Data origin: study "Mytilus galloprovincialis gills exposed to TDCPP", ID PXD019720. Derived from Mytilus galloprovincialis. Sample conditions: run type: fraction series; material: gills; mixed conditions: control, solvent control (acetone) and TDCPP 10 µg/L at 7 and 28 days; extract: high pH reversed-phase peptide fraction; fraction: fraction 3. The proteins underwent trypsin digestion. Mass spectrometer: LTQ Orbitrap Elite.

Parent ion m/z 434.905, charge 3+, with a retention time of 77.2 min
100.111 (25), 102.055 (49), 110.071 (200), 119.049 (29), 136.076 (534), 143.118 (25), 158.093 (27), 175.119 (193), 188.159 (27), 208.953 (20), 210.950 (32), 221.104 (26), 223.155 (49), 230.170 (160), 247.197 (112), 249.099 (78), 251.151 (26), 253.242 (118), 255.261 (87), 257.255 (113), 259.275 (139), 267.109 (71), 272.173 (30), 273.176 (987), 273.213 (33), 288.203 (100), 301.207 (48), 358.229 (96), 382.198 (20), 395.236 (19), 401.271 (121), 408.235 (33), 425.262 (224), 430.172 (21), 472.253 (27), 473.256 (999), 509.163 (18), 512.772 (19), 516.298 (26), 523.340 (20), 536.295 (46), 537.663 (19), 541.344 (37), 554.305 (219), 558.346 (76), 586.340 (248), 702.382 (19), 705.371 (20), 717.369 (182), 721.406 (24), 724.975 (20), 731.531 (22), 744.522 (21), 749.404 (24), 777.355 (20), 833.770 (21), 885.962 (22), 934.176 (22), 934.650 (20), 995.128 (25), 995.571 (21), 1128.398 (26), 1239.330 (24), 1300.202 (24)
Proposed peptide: [TMT6plex]-AGDLYEHIR - 99%
Molecular formula: C55[13C]4H92N15[15N]O17 | Backbone bonds with an ion: 8 of 8 | Protein: Intraflagellar transport protein 172 (MGAL_10B023766, A0A8B6CL25) | Protein positions: 815-823 | Taxon: Mytilus galloprovincialis | Neutral mass: 1301.693 Da
Peak labels: 102.055: imm(E) | 110.071: imm(H) | 136.076: imm(Y) | 158.093: y1-NH3 | 175.119: y1 | 223.155: int. HI-CO | 230.170: tag ion | 249.099: int. EH-H2O | 251.151: int. HI | 267.109: int. EH | 273.213: a1 | 288.203: y2 | 301.207: b1 | 358.229: b2 | 408.235: y3-NH3 | 425.262: y3 | 430.172: int. YEH | 473.256: b3 | 536.295: y4-H2O | 554.305: y4 | 558.346: a4 | 586.340: b4 | 717.369: y5 | 721.406: a5 | 749.404: b5